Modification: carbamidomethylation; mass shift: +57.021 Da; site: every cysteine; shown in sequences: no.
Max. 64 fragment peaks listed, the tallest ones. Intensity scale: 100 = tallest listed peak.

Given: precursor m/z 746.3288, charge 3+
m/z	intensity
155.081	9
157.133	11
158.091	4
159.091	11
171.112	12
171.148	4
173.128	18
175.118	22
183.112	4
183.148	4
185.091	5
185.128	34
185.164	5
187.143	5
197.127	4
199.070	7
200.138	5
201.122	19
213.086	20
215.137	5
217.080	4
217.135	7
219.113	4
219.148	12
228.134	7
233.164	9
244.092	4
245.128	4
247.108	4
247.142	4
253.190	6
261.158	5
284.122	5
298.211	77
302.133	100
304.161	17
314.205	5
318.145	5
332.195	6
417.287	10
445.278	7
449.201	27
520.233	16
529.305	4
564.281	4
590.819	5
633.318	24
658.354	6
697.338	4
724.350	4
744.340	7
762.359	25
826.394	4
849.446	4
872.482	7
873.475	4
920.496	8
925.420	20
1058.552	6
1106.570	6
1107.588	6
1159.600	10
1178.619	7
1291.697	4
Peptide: FVGLM(+15.99)FDEDNQYELSEER
Reliability: 99%
PTMs: oxidation on M5
Elemental formula: C97H141N23O36S
Calculated mass: 2235.9630 Da
Precursor mass error: +0.7 ppm
Bonds covered: 8 of 17
Source protein: Flavodoxin-like domain-containing protein (PTTT1_LOCUS35102, A0A8J9X989)
Residues: 176-193
Taxon: Phaeodactylum tricornutum
Neutral mass: 2235.965 Da
Interpreted peaks: 175.118 (y1 +R), 520.233 (y4 +SEE), 633.318 (y5 +L), 762.359 (y6 +E), 925.420 (y7 +Y), 247.142 (b2 +FV), 304.161 (b3 +G), 564.281 (b5 +LM(+15.99)), 158.091 (y1-NH3), 219.148 (a2), 318.145 (internal GLM(+15.99))

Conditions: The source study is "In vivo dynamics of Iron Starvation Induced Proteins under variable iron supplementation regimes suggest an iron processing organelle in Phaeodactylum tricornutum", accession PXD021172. organism=Phaeodactylum tricornutum. Digestion enzyme: trypsin. Acquisition was done on Q Exactive Plus.